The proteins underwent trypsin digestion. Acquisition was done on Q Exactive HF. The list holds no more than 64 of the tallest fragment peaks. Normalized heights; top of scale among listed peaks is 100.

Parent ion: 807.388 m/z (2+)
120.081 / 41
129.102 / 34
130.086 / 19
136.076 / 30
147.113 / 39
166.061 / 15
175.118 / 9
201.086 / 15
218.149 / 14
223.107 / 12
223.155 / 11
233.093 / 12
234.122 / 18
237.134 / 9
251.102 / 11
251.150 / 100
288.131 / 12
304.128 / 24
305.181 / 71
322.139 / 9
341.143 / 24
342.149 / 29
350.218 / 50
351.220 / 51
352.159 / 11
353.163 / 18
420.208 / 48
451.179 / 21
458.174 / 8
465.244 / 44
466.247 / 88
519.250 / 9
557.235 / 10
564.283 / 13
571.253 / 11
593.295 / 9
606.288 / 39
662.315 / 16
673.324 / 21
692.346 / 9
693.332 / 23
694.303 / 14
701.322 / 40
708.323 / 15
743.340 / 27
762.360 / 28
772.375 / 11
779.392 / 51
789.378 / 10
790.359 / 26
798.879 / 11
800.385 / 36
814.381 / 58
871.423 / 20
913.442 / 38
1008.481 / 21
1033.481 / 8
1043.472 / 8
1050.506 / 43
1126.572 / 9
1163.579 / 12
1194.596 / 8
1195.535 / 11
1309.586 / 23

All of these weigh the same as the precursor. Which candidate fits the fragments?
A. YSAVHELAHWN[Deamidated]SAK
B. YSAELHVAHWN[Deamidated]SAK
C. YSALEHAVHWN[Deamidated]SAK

Best fit: B

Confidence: 0.99
Matched peaks:
y1 +K 147.113
y2 +A 218.149
y3 +S 305.181
y4 +N[Deamidated] 420.208
y5 +W 606.288
y6 +H 743.340
y7 +A 814.381
y8 +V 913.442
y9 +H 1050.506
y10 +L 1163.579
b2 +YS 251.102
b3 +A 322.139
b4 +E 451.179
b6 +LH 701.322
b7 +V 800.385
b8 +A 871.423
b9 +H 1008.481
b11 +WN[Deamidated] 1309.586
y1-H2O 129.102
y1-NH3 130.086
y9-NH3 1033.481
y12-H2O++ 673.324
b2-H2O 233.093
b3-H2O 304.128
a2 223.107
precursor-NH3++ 798.879
internal AE 201.086
internal LH-CO 223.155
internal HV 237.134
internal LH 251.150
internal LHV 350.218
imm. Y 136.076